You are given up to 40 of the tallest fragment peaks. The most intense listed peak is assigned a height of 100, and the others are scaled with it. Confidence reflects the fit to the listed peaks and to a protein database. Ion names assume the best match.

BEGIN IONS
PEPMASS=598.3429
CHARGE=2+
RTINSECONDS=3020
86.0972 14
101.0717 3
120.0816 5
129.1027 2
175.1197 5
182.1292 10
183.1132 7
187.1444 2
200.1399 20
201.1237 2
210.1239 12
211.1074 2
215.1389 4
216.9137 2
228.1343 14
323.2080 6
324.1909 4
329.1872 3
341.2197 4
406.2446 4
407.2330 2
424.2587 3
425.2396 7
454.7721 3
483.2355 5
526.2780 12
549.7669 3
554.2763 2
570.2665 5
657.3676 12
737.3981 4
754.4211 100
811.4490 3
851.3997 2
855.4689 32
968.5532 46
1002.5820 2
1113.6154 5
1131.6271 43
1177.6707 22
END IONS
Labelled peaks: y7 = 754.42 | y9 = 968.55 | y8 = 855.47 | a2 = 200.14 | b2 = 228.13 | imm(L/I) = 86.10 | b2-H2O = 210.12 | y6 = 657.37 | internal-TV-H2O = 183.11 | b4-NH3 = 425.24 | b3-H2O = 323.21 | y1 = 175.12 | internal-IT = 215.14 | b3-NH3 = 324.19 | y7-NH3 = 737.40 | b3 = 341.22 | b4-H2O = 424.26 | y6++ = 329.19 | a1 = 101.07 | internal-IT-CO = 187.14 | internal-TV = 201.12 | b2-NH3 = 211.11
Putative peptide: QVITPPTVGQR - firm, 99%
Modified residues: none | Chemical formula: C52H90N16O16 | Explained intensity: 70% | Bonds covered: 5 of 10 | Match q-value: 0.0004 | Taxon: Homo sapiens | Residues the ladder does not order: Q1-V2, P6-Q10

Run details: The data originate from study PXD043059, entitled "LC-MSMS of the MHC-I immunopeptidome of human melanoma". Species sampled: Homo sapiens. Note that the peptides were measured with no protease digestion. MS/MS acquired on orbitrap.